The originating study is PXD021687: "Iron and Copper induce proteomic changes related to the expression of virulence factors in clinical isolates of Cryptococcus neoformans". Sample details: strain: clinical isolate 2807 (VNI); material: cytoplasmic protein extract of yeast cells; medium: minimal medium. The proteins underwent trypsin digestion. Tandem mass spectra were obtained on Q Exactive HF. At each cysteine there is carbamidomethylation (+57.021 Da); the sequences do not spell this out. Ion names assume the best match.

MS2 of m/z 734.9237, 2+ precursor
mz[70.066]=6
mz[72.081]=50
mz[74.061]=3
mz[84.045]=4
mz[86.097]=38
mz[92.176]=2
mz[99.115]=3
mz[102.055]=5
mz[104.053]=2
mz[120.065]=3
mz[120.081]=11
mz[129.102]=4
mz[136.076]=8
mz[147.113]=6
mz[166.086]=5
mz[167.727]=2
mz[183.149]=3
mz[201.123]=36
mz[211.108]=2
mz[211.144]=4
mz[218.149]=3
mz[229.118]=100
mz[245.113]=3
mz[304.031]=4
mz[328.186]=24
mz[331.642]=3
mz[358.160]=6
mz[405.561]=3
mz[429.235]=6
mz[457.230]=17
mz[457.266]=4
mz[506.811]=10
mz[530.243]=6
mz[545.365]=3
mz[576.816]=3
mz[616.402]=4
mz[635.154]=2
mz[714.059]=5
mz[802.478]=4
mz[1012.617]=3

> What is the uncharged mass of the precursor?
The value is 1467.833 Da, the product of (m/z − 1.00728) and 2.

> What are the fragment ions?
147.113 = y1; 218.149 = y2; 545.365 = y5; 616.402 = y6; 802.478 = y7; 1012.617 = y9; 506.811 = y9 2+; 229.118 = b2; 328.186 = b3; 457.230 = b4; 129.102 = y1-H2O; 211.108 = b2-H2O; 201.123 = a2; 429.235 = a4; 183.149 = PI-CO internal; 211.144 = PI internal; 358.160 = EVE internal; 70.066 = immonium P; 72.081 = immonium V; 74.061 = immonium T; 84.045 = immonium E-H2O; 86.097 = immonium L/I; 102.055 = immonium E

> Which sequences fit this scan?
VEVEPIWATLLAK
Posterior probability: 99%
Could also be: none found

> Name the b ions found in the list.
b2, b3 and b4.

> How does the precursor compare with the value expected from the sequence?
Calc. m/z 734.9241, error -0.6 ppm.